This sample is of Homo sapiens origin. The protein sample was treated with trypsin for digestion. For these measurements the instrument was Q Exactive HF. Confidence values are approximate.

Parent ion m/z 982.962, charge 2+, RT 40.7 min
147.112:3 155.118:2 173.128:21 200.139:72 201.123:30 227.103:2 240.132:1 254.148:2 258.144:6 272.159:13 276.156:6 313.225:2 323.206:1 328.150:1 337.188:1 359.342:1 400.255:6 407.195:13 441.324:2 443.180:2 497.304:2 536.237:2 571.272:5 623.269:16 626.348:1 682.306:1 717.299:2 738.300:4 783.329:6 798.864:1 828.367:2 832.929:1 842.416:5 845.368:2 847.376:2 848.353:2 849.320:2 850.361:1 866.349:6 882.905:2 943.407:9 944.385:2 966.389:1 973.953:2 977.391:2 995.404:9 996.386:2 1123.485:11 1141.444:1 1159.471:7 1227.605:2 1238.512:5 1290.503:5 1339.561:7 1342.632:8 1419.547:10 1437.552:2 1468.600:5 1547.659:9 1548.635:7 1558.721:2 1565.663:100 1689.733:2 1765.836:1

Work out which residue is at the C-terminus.
K (lysine).

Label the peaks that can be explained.
147.112: y1, 276.156: y2, 407.195: y3, 536.237: y4, 623.269: y5, 738.300: y6, 866.349: y7, 995.404: y8, 1123.485: y9, 1238.512: y10, 1339.561: y11, 1468.600: y12, 1565.663: y13, 783.329: y13^2, 847.376: y14^2, 882.905: y15^2, 201.123: b2, 272.159: b3, 400.255: b4, 497.304: b5, 626.348: b6, 842.416: b8, 1227.605: b11, 1342.632: b12, 1558.721: b14, 1689.733: b15, 258.144: y2-H2O, 848.353: y7-H2O, 849.320: y7-NH3, 977.391: y8-H2O, 1547.659: y13-H2O, 1548.635: y13-NH3, 254.148: b3-H2O, 173.128: a2, 973.953: p-H2O^2, 200.139: int. AK, 227.103: int. PE, 328.150: int. PET, 571.272: int. PETDK

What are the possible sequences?
SLAKPETDKEQDSEMEK (confidence 0.99)

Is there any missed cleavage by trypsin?
1 left uncut: after K9.

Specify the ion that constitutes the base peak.
m/z 1565.663 is identified as y13, representing the last 13 residues (PETDKEQDSEMEK), charge 1+.

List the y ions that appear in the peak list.
y1, y2, y3, y4, y5, y6, y7, y8, y9, y10, y11, y12, y13, y14 and y15.

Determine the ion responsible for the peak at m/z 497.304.
Peak m/z 497.304 -> b5: the first 5 residues (SLAKP), charge 1+.